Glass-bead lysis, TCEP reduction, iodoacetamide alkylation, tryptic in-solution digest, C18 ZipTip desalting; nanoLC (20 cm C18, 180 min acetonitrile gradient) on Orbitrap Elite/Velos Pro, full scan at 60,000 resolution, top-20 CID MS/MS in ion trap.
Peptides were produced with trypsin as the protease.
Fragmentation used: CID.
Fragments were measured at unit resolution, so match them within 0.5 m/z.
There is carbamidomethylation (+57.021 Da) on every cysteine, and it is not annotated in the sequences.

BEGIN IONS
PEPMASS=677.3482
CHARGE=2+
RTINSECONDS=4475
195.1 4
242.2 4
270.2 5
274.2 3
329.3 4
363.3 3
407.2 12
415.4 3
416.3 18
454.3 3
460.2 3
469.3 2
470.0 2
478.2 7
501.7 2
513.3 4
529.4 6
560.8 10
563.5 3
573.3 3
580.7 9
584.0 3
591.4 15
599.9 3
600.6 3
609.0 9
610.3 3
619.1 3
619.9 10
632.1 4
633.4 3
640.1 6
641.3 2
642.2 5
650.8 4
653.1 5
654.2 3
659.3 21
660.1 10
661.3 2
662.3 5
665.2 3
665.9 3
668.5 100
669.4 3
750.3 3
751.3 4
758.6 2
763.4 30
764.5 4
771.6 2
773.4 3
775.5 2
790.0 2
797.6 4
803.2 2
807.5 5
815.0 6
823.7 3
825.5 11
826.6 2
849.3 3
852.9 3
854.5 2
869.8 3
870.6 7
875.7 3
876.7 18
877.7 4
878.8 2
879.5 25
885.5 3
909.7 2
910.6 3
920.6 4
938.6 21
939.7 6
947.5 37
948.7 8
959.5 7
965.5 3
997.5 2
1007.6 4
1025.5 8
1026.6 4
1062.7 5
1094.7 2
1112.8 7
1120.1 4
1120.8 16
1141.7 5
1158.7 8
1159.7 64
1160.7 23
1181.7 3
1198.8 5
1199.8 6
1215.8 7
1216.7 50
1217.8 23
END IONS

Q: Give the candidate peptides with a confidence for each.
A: HGPDALSFISSSK[Label:13C(6)15N(2)]
Estimated probability: 0.99

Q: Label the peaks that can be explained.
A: 195.1 [b2+], 242.2 [y2+], 274.2 [b3-H2O+], 329.3 [y3+], 407.2 [b4+], 416.3 [y4+], 460.2 [b5-H2O+], 478.2 [b5+], 529.4 [y5+], 580.7 [y11++], 591.4 [b6+], 609.0 [y12++], 659.3 [y6-NH3+], 660.1 [y6-NH3+ M+1], 668.5 [parent-H2O++], 763.4 [y7+], 764.5 [y7+ M+1], 807.5 [b8-H2O+], 825.5 [b8+], 826.6 [b8+ M+1], 876.7 [y8+], 877.7 [y8+ M+1], 920.6 [b9-H2O+], 938.6 [b9+], 939.7 [b9+ M+1], 947.5 [y9+], 948.7 [y9+ M+1], 1007.6 [b10-H2O+], 1025.5 [b10+], 1026.6 [b10+ M+1], 1062.7 [y10+], 1141.7 [y11-H2O+], 1159.7 [y11+], 1160.7 [y11+ M+1], 1181.7 [b12-H2O+], 1198.8 [y12-H2O+], 1216.7 [y12+], 1217.8 [y12+ M+1]

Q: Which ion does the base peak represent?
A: That's parent-H2O++ at m/z 668.5, in other words the whole peptide after loss of water.

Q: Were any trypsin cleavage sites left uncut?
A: The peptide contains none.

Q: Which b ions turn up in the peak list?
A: b2, b4, b5, b6, b8, b9 and b10.

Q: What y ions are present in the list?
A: y2, y3, y4, y5, y7, y8, y9, y10, y11 and y12.